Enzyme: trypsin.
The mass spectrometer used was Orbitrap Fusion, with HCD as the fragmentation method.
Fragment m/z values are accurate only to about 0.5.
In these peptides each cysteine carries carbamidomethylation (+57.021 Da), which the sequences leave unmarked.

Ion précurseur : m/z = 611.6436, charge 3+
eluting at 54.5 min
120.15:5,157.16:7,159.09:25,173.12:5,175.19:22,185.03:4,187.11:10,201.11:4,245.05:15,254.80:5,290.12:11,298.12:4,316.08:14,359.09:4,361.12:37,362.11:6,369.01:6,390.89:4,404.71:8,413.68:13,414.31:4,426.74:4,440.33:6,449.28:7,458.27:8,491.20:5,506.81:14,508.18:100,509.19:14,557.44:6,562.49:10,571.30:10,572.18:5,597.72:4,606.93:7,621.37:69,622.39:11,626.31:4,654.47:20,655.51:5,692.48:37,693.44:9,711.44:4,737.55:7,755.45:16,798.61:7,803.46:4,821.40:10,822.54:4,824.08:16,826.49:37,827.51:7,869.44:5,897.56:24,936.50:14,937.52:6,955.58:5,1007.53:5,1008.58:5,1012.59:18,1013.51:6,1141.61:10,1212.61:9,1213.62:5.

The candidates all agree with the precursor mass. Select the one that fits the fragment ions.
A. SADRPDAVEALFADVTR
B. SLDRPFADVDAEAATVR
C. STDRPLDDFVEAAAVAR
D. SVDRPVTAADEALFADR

Choice D (SVDRPVTAADEALFADR).

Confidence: 0.99
What each peak is: 120.15 (imm. F), 157.16 (y1-H2O), 159.09 (a2), 175.19 (y1), 187.11 (b2), 254.80 (y4^2), 290.12 (y2), 361.12 (y3), 362.11 (y3 13C), 404.71 (b8-H2O^2), 413.68 (b8^2), 449.28 (b9^2), 458.27 (b4), 491.20 (y4-NH3), 506.81 (b10^2), 508.18 (y4), 509.19 (y4 13C), 562.49 (b11-H2O^2), 571.30 (b11^2), 606.93 (b12^2), 621.37 (y5), 622.39 (y5 13C), 654.47 (b6 or b13-H2O^2), 692.48 (y6), 693.44 (y6 13C), 755.45 (b7), 803.46 (y7-H2O), 821.40 (y7), 822.54 (y7 13C), 824.08 (y15^2), 826.49 (b8), 827.51 (b8 13C), 897.56 (b9), 936.50 (y8), 937.52 (y8 13C), 1007.53 (y9), 1012.59 (b10), 1013.51 (b10 13C), 1141.61 (b11), 1212.61 (b12), 1213.62 (b12 13C)